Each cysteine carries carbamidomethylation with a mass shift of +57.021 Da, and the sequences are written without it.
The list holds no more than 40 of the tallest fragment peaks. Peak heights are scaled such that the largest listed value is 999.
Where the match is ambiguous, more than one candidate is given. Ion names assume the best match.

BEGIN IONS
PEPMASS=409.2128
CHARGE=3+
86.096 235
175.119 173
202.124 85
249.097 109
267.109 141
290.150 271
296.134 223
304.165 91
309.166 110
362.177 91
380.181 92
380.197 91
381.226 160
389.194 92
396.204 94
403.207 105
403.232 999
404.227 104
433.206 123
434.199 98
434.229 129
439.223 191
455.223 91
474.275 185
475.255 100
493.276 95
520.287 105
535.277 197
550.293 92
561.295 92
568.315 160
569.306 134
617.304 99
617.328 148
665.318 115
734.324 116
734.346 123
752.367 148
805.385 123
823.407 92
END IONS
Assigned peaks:
mz,ion
86.10,immonium L/I
175.12,y(1)
249.10,b(2)-H2O
267.11,b(2)
290.15,y(2)
362.18,b(3)-H2O
380.20,b(3)
403.21,precursor-H2O³⁺
403.23,y(3)
474.28,y(4)
493.28,b(4)
550.29,b(5)
561.30,y(5)
665.32,b(6)
734.35,b(7)-H2O
752.37,b(7)
805.39,b(8)-H2O
823.41,b(8)
Top hit: EHLLGDSAIDR (highly likely)
Modified residues: none
Formula: C51H84N16O19
Theoretical neutral mass: 1224.6099 Da
Precursor mass error: +5.5 ppm
Share of listed intensity explained: 54%
Backbone bonds with an ion: 9 of 10
Protein match: Actin-histidine N-methyltransferase (SETD3, Q86TU7)
Species: Homo sapiens
Observed mass: 1224.617 Da
Order not shown by the fragments: E1-H2

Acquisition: This sample is of Homo sapiens origin. Recorded for this sample: material: induced pluripotent stem cells; strain: 32R1-P32. The digestion used trypsin. Acquisition was done on TripleTOF 5600.